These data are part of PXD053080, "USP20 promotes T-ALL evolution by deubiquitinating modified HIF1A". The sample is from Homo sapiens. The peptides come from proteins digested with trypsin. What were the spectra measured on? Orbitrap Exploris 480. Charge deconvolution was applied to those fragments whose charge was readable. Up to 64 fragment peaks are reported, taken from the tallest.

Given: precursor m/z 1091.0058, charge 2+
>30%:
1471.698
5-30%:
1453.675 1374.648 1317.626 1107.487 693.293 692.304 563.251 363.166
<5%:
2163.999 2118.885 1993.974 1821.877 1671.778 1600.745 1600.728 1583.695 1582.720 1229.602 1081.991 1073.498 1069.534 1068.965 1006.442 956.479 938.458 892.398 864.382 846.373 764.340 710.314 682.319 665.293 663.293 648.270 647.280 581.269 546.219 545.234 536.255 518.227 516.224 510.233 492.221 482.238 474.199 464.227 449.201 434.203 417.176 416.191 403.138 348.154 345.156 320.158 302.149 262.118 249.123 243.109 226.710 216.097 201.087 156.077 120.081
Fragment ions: y1 +H = 156.077, y2 +S = 243.109, y3 +C[+57.0215] = 403.138, y4 +L = 516.224, y5 +F = 663.293, y6 +T = 764.340, y7 +Q = 892.398, y8 +N = 1006.442, y9 +T = 1107.487, y11 +PI = 1317.626, y12 +G = 1374.648, y13 +P = 1471.698, y14 +E = 1600.745, y15 +A = 1671.778, b2 +FN = 262.118, b3 +T = 363.166, b4 +F = 510.233, b5 +A = 581.269, b6 +E = 710.314, b8 +PG = 864.382, y14-H2O = 1582.720, b3-H2O = 345.156, b4-H2O = 492.221, b6-H2O = 692.304, b6-NH3 = 693.293, b8-H2O = 846.373, a4 = 482.238, a6 = 682.319, internal-AE = 201.087, internal-NT = 216.097, internal-TF = 249.123, internal-TFA-H2O = 302.149, internal-TFA = 320.158, internal-FAE = 348.154, internal-NTFA = 434.203, internal-TFAE = 449.201, immonium F = 120.081
Candidate: FNTFAEPGPITNQTFLC[+57.0215]SH
Probability correct: 99%
PTMs: carbamidomethylation on C17
Calculated monoisotopic mass: 2179.9997 Da
Backbone bonds with an ion: 16 of 18
Source protein: Ubiquitin carboxyl-terminal hydrolase 20 (USP20, Q9Y2K6)
Residues whose order the peaks leave open: F1-N2, P9-I10